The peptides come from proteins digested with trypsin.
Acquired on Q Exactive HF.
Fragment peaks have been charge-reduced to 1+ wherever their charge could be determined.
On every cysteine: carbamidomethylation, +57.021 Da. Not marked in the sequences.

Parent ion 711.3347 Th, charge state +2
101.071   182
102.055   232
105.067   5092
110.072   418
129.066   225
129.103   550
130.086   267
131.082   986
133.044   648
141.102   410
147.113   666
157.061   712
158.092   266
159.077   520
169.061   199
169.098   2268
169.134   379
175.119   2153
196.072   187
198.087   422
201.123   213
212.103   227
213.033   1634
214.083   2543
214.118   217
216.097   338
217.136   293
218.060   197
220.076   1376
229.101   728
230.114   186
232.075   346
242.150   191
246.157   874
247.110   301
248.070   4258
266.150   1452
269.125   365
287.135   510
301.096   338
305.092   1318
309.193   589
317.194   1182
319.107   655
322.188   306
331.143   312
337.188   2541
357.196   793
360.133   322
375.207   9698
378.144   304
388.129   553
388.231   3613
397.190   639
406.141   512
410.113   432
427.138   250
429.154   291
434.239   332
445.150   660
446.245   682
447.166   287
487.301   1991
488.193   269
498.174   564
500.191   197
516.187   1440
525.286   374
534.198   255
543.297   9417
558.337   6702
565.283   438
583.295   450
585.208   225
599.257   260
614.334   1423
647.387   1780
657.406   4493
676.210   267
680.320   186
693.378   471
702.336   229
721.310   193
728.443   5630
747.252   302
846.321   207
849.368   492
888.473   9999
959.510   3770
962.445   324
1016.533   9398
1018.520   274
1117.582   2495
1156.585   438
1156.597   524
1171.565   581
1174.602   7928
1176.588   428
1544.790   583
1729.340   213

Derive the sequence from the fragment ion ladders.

For the precursor at m/z 711.3347 in charge state 2+, the neutral mass is 1420.655 Da.

Stepping through the y ions from the C-terminus, beginning from water plus a proton (19.018):
y1 175.119: +156.101 = R
y2 246.157: +71.038 = A
y3 317.194: +71.037 = A
y4 388.231: +71.037 = A
y5 487.301: +99.070 = V
y6 558.337: +71.036 = A
y7 657.406: +99.069 = V
y8 728.443: +71.037 = A
y9 888.473: +160.030 = C(+57.02)
y10 959.510: +71.037 = A
y11 1016.533: +57.023 = G
y12 1117.582: +101.049 = T
y13 1174.602: +57.020 = G
How far from the last y ion to MH+? 247.06 = a gap, perhaps C(+57.02) + S

b ladder (N-terminus first), start = proton (1.007):
b2 248.070: +247.063 = a gap, perhaps C(+57.02) + S
b3 305.092: +57.022 = G
b4 406.141: +101.049 = T
b(n) 534.198: +128.057 = a gap, perhaps Q, or A + G

Partial sequence: [247.063 Da]GTGACAVAVAAAR.

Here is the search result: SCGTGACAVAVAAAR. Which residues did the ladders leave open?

Gap 247.063 -> SC[+57.0215] (247.063)
Its calculated mass is 1420.655 Da, and the precursor gives 1420.655.

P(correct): 0.99
Marked peaks: 175.119 = y1, 246.157 = y2, 317.194 = y3, 388.231 = y4, 487.301 = y5, 558.337 = y6, 657.406 = y7, 728.443 = y8, 888.473 = y9, 959.510 = y10, 1016.533 = y11, 1117.582 = y12, 1174.602 = y13, 248.070 = b2, 305.092 = b3, 406.141 = b4, 534.198 = b6, 158.092 = y1-17, 1156.585 = y13-18, 388.129 = b4-18, 445.150 = b5-18, 516.187 = b6-18, 747.252 = b8-18, 846.321 = b9-18, 220.076 = a2, 378.144 = a4, 702.336 = p-18^2, 101.071 = int(GA-28), 129.066 = int(GA), 131.082 = int(GT-28), 159.077 = int(GT), 198.087 = int(GTG-18), 212.103 = int(TGA-18), 214.118 = int(AAA), 216.097 = int(GTG), 218.060 = int(CG), 230.114 = int(TGA), 232.075 = int(AC), 242.150 = int(AVA), 287.135 = int(GTGA), 301.096 = int(CGT-18), 319.107 = int(CGT), 331.143 = int(CAV), 360.133 = int(GACA), 133.044 = imm C(cam)